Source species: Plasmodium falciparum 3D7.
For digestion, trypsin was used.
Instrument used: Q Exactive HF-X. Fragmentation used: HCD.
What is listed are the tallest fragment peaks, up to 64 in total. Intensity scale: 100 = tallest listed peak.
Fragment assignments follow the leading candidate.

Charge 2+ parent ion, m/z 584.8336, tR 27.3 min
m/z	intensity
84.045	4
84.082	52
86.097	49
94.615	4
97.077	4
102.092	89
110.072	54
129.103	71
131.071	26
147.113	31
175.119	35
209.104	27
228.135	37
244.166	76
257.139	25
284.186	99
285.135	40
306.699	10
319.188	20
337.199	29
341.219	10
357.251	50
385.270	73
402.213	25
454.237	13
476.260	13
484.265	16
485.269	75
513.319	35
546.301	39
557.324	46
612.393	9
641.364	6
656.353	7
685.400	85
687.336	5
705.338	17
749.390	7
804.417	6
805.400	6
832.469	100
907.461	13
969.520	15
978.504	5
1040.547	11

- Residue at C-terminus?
  Arginine (R).

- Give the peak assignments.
  y1 +R = 175.119 | y5 = 513.319 | y7 +TA = 685.400 | y8 +F = 832.469 | y9 +H = 969.520 | y9 2+ = 485.269 | b3 +KAH = 337.199 | b4 +F = 484.265 | b6 +TA = 656.353 | y9-H2O 2+ = 476.260 | b3-H2O = 319.188 | imm K-NH3 = 84.082 | imm L/I = 86.097 | imm H = 110.072

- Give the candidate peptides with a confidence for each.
  KAHFTAPAGLR [very strong]

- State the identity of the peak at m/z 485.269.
  m/z 485.269 is due to y9 2+, that is, the last 9 residues (HFTAPAGLR), charge 2+.

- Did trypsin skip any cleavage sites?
  1; cleavage was missed after K1.

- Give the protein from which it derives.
  60S ribosomal protein L26, putative (PF3D7_0312800, O77364), residues 16 to 26.

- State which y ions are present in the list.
  y1, y5, y7, y8 and y9.